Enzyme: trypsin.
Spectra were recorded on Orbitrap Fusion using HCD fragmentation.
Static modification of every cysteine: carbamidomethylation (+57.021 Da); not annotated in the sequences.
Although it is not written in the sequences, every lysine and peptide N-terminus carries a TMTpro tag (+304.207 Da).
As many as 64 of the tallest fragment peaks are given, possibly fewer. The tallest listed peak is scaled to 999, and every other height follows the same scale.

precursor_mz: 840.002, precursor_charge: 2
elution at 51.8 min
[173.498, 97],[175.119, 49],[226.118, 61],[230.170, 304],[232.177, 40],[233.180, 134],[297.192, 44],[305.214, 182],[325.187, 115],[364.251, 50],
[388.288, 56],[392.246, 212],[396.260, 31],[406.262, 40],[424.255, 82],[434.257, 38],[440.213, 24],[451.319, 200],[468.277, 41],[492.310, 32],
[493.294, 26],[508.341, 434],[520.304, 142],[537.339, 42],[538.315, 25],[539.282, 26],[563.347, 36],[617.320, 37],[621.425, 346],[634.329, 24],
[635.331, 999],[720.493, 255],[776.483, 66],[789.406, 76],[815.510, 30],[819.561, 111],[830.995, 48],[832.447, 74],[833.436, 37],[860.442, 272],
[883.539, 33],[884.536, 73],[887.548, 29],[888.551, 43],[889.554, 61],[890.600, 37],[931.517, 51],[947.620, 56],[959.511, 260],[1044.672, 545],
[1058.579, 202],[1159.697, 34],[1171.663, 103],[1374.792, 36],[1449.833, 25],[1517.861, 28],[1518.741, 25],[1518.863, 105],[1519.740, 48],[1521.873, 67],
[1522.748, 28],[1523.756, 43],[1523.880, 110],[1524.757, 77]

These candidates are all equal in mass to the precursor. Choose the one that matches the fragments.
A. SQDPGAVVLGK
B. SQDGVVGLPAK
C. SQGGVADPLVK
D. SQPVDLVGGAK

Pick A, SQDPGAVVLGK. Count the b and y ions that match: 17 for A, 6 for B, 4 for C and 4 for D.

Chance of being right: 99%
Ions assigned:
451.319: y1
508.341: y2
621.425: y3
720.493: y4
819.561: y5
890.600: y6
947.620: y7
1044.672: y8
1159.697: y9
392.246: b1
520.304: b2
635.331: b3
789.406: b5
860.442: b6
959.511: b7
1058.579: b8
1171.663: b9
617.320: b3-H2O
364.251: a1
492.310: a2
832.447: a6
931.517: a7
830.995: prec-H2O²⁺
226.118: internal-PGA
325.187: internal-PGAV
424.255: internal-PGAVV
537.339: internal-PGAVVL
305.214: whole tag